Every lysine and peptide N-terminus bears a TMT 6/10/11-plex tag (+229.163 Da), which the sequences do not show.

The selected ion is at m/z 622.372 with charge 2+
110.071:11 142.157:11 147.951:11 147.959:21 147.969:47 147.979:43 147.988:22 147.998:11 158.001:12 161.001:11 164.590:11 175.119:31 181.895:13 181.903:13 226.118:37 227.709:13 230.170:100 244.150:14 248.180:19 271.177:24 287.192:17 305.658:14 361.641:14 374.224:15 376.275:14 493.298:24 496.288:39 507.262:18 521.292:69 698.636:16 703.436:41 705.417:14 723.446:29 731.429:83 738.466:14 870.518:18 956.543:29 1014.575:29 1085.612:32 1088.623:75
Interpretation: GSFPLPQLR
Confidence: near certain
Mods: only the fixed ones | Molecular formula: C55[13C]4H95N14[15N]O14 | Calculated monoisotopic mass: 1242.7287 Da | Explained intensity: 48% | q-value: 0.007 | Observed mass: 1242.729 Da
Annotated peaks:
110.071 11 ?
142.157 11 ?
147.951 11 ?
147.959 21 ?
147.969 47 ?
147.979 43 ?
147.988 22 ?
147.998 11 ?
158.001 12 ?
161.001 11 ?
164.590 11 ?
175.119 31 y1
181.895 13 ?
181.903 13 ?
226.118 37 ?
227.709 13 ?
230.170 100 tag ion
244.150 14 ?
248.180 19 ?
271.177 24 y2-17
287.192 17 b1
305.658 14 ?
361.641 14 ?
374.224 15 b2
376.275 14 ?
493.298 24 a3
496.288 39 y4-17
507.262 18 ?
521.292 69 b3
698.636 16 ?
703.436 41 a5
705.417 14 ?
723.446 29 y6
731.429 83 b5
738.466 14 ?
870.518 18 y7
956.543 29 b7
1014.575 29 ?
1085.612 32 ?
1088.623 75 ?

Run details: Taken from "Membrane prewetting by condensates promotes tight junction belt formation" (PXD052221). The biological material was derived from Canis lupus familiaris. Experimental condition: strain: MDCK-II. The proteins underwent trypsin digestion. The data come from Orbitrap Fusion Lumos.